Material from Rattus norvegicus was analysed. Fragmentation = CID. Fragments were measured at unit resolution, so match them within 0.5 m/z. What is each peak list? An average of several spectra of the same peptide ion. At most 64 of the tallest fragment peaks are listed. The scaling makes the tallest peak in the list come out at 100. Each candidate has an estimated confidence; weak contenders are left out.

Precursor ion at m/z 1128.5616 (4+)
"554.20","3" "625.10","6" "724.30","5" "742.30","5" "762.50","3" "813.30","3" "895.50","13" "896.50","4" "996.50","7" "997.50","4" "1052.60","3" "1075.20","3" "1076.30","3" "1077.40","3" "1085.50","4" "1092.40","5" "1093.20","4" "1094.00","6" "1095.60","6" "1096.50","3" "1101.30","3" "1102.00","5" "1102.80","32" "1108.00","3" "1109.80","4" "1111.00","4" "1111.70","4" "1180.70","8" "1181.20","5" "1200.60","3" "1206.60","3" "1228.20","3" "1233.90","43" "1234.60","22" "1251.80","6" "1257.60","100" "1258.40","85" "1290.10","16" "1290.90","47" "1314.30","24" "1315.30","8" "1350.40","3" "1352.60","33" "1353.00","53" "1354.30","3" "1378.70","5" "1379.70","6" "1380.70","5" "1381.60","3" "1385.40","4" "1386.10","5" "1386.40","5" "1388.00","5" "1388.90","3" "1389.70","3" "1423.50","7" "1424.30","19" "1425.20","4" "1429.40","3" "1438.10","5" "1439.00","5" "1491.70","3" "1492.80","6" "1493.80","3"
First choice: EIDVDAVAC(cam)DGIVSAIAISEHVENAGVHSGDATLVTPPQDITPK
How sure: high
Alternative assignments: nothing close
Calculated monoisotopic mass: 4510.2174 Da
Intensity explained: 38%
Backbone bonds with an ion: 9 of 43
Interpreted peaks:
895.50,y(8)
996.50,y(9) +T
1095.60,y(10) +V
1350.40,y(26) 2+
1233.90,y(36) 3+
1257.60,y(37) 3+ +A
1314.30,y(39) 3+ +AV
1352.60,y(40) 3+ +D
742.30,b(7)
813.30,b(8) +A
1290.10,b(25) 2+
554.20,b(5)-H2O
724.30,b(7)-H2O
896.50,y(8) M+1
997.50,y(9) M+1
1096.50,y(10) M+1